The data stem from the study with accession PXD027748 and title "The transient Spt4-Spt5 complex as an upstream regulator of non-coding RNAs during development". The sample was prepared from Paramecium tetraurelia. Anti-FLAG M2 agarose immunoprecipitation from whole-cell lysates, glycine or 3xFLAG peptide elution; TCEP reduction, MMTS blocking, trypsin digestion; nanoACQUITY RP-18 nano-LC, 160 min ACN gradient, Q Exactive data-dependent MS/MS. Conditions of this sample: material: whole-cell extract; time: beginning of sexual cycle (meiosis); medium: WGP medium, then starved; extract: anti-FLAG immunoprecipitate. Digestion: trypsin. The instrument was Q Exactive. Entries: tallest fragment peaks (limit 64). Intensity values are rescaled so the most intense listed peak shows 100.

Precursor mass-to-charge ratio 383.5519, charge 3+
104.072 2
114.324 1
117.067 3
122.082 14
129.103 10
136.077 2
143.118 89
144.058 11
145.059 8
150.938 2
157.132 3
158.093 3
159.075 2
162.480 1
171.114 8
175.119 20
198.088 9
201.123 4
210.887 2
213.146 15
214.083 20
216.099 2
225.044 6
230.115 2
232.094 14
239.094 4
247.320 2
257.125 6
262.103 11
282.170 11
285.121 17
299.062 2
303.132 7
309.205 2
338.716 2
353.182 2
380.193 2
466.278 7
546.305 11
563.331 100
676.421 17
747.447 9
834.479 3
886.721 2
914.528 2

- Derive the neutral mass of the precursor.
  1147.634 Da [(m/z − 1.00728) × 3].

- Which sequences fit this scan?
  GISGSALPYKR [99%]

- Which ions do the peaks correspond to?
  117.067 is SG-CO internal, 136.077 is imm. Y, 143.118 is a2, 145.059 is SG internal, 158.093 is y1-NH3, 159.075 is SA internal, 171.114 is b2, 175.119 is y1, 198.088 is GSA-H2O internal, 201.123 is IS internal, 214.083 is SGS-H2O internal, 216.099 is GSA internal, 232.094 is SGS internal, 282.170 is y4 2+, 303.132 is SGSA internal, 338.716 is y5 2+, 466.278 is y3, 546.305 is y10 2+, 563.331 is y4, 676.421 is y5, 747.447 is y6, 834.479 is y7

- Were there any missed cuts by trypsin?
  1 (after K10).

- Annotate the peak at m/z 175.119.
  m/z 175.119 = y1; the last residue (R), charge 1+.

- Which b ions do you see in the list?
  b2.